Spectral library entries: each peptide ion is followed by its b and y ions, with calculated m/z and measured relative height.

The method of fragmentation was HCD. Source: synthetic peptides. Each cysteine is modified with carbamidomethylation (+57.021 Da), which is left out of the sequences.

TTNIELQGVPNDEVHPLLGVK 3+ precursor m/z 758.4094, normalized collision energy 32
147.113	10	y1
203.103	13	b2
246.181	2	y2
303.203	10	y3
317.146	27	b3
382.245	2	y7^2
416.287	6	y4
430.230	15	b4
529.371	3	y5
559.272	9	b5
610.835	6	y11^2
626.424	49	y6
659.362	100	y12^2
672.356	4	b6
708.896	6	y13^2
737.407	6	y14^2
763.482	21	y7
800.415	1	b7
801.436	3	y15^2
857.436	2	b8
857.978	2	y16^2
862.551	7	y8
922.499	2	y17^2
956.505	2	b9
991.594	7	y9
1106.620	6	y10
1220.663	6	y11
1317.716	74	y12
1473.806	6	y14

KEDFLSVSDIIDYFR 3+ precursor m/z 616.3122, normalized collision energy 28
175.119	9	y1
322.187	7	y2
357.184	11	y5^2
360.682	3	b6^2
373.172	3	b3
410.216	3	b7^2
413.727	2	y6^2
453.732	6	b8^2
485.251	30	y3
511.245	9	b9^2
520.240	4	b4
567.787	3	b10^2
600.278	95	y4
633.324	15	b5
713.362	100	y5
720.356	19	b6
819.425	22	b7
826.446	18	y6
906.457	6	b8
941.473	14	y7
1021.484	63	b9
1028.505	19	y8
1134.568	22	b10

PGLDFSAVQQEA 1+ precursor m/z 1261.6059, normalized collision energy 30
155.081	6	b2
268.166	13	b3
383.193	100	b4
475.215	7	y4
530.261	33	b5
617.293	24	b6
688.330	59	b7
787.398	58	b8
915.457	26	b9
1043.516	15	b10
1172.558	12	b11

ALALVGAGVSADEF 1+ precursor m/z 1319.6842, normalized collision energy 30
185.128	35	b2
256.166	100	b3
369.250	82	b4
468.318	40	b5
525.340	39	b6
596.377	33	b7
653.398	86	b8
724.315	15	y7
752.466	32	b9
795.352	10	y8
852.373	25	y9
951.442	17	y10

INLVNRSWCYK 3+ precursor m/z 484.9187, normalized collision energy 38
147.113	79	y1
228.134	100	b2
310.176	89	y2
470.207	43	y3
507.235	49	y7^2
556.769	65	y8^2
613.311	57	y9^2
656.286	8	y4
670.332	52	y10^2
743.318	21	y5
899.419	8	y6
1013.462	84	y7
1112.531	62	y8

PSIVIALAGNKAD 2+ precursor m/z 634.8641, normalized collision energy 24
134.045	6	y1
185.092	36	b2
205.082	14	y2
298.176	63	b3
333.177	10	y3
397.245	100	b4
447.220	9	y4
504.241	66	y5
510.329	53	b5
532.827	19	b11^2
568.345	93	b12^2
575.278	71	y6
581.366	53	b6
688.362	45	y7
694.450	33	b7
759.400	72	y8
765.487	22	b8
822.508	3	b9
872.484	56	y9
936.551	4	b10
971.552	30	y10
1064.646	6	b11
1084.636	11	y11
1135.683	2	b12
1171.668	9	y12

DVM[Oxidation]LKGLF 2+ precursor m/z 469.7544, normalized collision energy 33
166.086	100	y1
215.103	37	b2
279.170	6	y2
336.192	1	y3
362.138	45	b3
362.707	2	y6^2
412.241	4	y7^2
464.287	48	y4
475.222	9	b4
577.371	29	y5
603.317	3	b5
660.339	15	b6
724.406	50	y6
773.423	9	b7

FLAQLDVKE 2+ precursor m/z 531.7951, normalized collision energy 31
148.060	5	y1
261.160	57	b2
276.155	28	y2
332.197	9	b3
366.200	2	y6^2
375.224	21	y3
401.719	2	y7^2
458.261	2	y8^2
460.255	5	b4
490.251	14	y4
573.340	2	b5
603.335	20	y5
688.366	4	b6
731.393	14	y6
787.435	1	b7
802.430	100	y7
915.515	13	y8

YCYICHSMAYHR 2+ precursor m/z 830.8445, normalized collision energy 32
175.119	30	y1
312.178	15	y2
324.101	95	b2
451.208	9	y7^2
475.241	14	y3
487.165	41	b3
531.224	18	y8^2
546.278	15	y4
587.766	10	y9^2
600.249	6	b4
669.298	21	y10^2
677.319	18	y5
749.313	27	y11^2
760.279	1	b5
764.351	58	y6
897.338	5	b6
901.410	59	y7
984.370	5	b7
1061.440	100	y8
1115.411	2	b8
1174.524	37	y9
1186.448	6	b9
1337.588	34	y10
1349.511	3	b10
1486.570	2	b11
1497.618	2	y11

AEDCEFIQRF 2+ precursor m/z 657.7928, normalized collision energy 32
166.086	12	y1
201.087	52	b2
316.114	24	b3
322.187	37	y2
450.246	63	y3
476.145	4	b4
500.239	3	y7^2
563.330	70	y4
605.187	5	b5
710.398	100	y5
752.256	4	b6
839.441	66	y6
999.472	47	y7
1114.499	85	y8
1149.499	3	b9
1243.541	3	y9